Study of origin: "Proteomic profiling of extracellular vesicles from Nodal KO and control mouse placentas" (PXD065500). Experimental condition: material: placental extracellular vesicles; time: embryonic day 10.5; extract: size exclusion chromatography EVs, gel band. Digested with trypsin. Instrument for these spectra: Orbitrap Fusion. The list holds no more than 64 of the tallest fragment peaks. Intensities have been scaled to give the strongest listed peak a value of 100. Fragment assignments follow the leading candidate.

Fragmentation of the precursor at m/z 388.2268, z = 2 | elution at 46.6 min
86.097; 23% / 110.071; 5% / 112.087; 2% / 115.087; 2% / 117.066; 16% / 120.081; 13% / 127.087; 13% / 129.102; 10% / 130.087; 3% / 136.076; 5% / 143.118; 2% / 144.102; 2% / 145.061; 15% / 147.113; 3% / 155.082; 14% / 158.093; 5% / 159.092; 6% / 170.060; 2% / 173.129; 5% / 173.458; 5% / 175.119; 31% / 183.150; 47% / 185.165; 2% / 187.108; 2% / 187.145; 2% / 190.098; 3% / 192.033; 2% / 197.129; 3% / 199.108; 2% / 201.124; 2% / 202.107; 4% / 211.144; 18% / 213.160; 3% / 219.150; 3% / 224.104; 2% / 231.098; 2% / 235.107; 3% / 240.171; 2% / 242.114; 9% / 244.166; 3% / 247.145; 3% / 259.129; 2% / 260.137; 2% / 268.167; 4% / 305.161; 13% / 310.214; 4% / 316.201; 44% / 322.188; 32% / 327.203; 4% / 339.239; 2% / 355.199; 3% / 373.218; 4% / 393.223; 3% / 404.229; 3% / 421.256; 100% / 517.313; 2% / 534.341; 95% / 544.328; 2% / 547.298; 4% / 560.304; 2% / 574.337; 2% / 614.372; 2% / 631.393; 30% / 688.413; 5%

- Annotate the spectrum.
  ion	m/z
y1+	175.12
y2+	322.19
y3+	421.26
y4+	534.34
y5+	631.39
y5++	316.20
y6+	688.41
b2+	145.06
b3+	242.11
b4+	355.20
y1-NH3+	158.09
y2-NH3+	305.16
y3-NH3+	404.23
y4-NH3+	517.31
y5-NH3+	614.37
b3-H2O+	224.10
a2+	117.07
a4+	327.20
int. GP-CO	127.09
int. GP	155.08
int. PL-CO	183.15
int. LV-CO	185.17
int. PL	211.14
int. LV	213.16
int. VF-CO	219.15
int. VF	247.15
int. GPL	268.17
int. PLV	310.21
Imm-L/I	86.10
Imm-R-NH3	112.09
Imm-F	120.08

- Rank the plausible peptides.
  * SGPLVFR, probability 0.99

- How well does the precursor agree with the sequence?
  The error is +0.3 ppm relative to the theoretical m/z of 388.2267.